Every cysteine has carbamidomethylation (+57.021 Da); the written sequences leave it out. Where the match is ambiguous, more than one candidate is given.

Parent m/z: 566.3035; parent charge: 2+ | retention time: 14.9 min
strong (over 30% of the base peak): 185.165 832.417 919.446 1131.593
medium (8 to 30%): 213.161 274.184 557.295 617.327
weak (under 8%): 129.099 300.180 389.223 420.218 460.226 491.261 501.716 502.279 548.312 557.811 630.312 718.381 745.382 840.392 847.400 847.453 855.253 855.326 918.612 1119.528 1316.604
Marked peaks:
ion	m/z
a2	185.165
b2	213.161
y2	274.184
y8^2	460.226
p-H2O^2	557.295
y5	617.327
b6	630.312
y6	745.382
y7	832.417
y8	919.446
p	1131.593
Call: VLSSQDLDVR
Confidence: 99%
Calculated mass: 1130.5932 Da
Intensity explained: 78%
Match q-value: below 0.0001

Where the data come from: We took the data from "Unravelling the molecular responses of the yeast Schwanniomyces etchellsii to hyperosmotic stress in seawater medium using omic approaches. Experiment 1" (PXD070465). Experimental condition: organism: Schwanniomyces etchellsii; strain: CECT 11406; material: yeast cells. Digestion was done with trypsin. Measured on TripleTOF 6600+.